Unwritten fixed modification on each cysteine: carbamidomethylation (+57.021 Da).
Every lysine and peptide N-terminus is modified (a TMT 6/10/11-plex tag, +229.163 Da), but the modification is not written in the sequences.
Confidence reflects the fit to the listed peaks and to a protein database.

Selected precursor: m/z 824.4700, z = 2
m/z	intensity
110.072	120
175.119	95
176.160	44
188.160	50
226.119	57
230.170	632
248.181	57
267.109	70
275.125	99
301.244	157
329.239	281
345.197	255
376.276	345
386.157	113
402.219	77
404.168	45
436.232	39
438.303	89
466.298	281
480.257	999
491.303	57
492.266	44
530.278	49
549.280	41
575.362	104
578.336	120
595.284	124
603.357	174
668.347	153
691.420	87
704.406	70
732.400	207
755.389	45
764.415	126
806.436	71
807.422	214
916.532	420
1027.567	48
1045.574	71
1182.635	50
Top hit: VHHEPQLSDK, firm
Modified residues: only the fixed ones; Theoretical neutral mass: 1646.9146 Da; Matched intensity: 60%; Cleavages seen: 8 of 9; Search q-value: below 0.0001; Organism: Mus musculus; Measured neutral mass: 1646.925 Da; Stretches of unproven order: P5-Q6
Ion assignments: y1 = 376.28; y2 = 491.30; y3 = 578.34; y4 = 691.42; y6 = 916.53; y7 = 1045.57; y8 = 1182.64; b1 = 329.24; b2 = 466.30; b3 = 603.36; b4 = 732.40; y7-H2O = 1027.57; a1 = 301.24; a2 = 438.30; a3 = 575.36; a4 = 704.41; int(PQ) = 226.12; int(HE) = 267.11; int(HH) = 275.13; int(HHE-H2O) = 386.16; int(HHE) = 404.17; imm. H = 110.07; tag ion = 230.17

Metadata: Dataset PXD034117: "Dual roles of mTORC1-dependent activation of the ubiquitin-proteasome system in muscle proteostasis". Derived from Mus musculus. Protease for the digest: trypsin. Run on Q Exactive HF.